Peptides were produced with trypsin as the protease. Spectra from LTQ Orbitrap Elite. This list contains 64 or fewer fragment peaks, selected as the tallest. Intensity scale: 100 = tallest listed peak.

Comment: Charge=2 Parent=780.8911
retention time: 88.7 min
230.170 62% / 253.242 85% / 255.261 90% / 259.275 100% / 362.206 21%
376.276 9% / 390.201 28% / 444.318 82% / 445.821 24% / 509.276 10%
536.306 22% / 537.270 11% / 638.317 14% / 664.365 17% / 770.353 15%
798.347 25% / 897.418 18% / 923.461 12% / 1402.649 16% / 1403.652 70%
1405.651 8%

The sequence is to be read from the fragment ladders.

A precursor at m/z 780.8911 with charge 2+ means a neutral mass of 1559.768 Da.

y series from the C-terminal end, starting value H2O + H+ (19.018):
y1 376.276: +357.258 = K(+229.16)
y2 536.306: +160.030 = C(+57.02)
y3 664.365: +128.059 = Q
y5 923.461: +259.096 = a gap that fits C(+57.02) + V, or M + Q (order open)
Spacing between the final y ion and MH+: 637.31 = a gap, left open

b series, read from the N-terminus, starting from a proton (1.007):
b1 390.201: +389.194 = C(+57.02) with the terminal +229.16
b2 537.270: +147.069 = F
b3 638.317: +101.047 = T
b4 798.347: +160.030 = C(+57.02)
b5 897.418: +99.071 = V
From the final b ion to the whole peptide (MH+ minus water): 645.35 = a gap, left open

Match: [TMT6plex]-C[Carbamidomethyl]FTC[Carbamidomethyl]VQC[Carbamidomethyl]K[TMT6plex], calculated mass 1559.766 Da.

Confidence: 0.99
Peak labels:
- tag ion, 230.170
- a(1), 362.206
- y(1), 376.276
- b(1), 390.201
- a(2), 509.276
- y(2), 536.306
- b(2), 537.270
- b(3), 638.317
- y(3), 664.365
- a(4), 770.353
- b(4), 798.347
- b(5), 897.418
- y(5), 923.461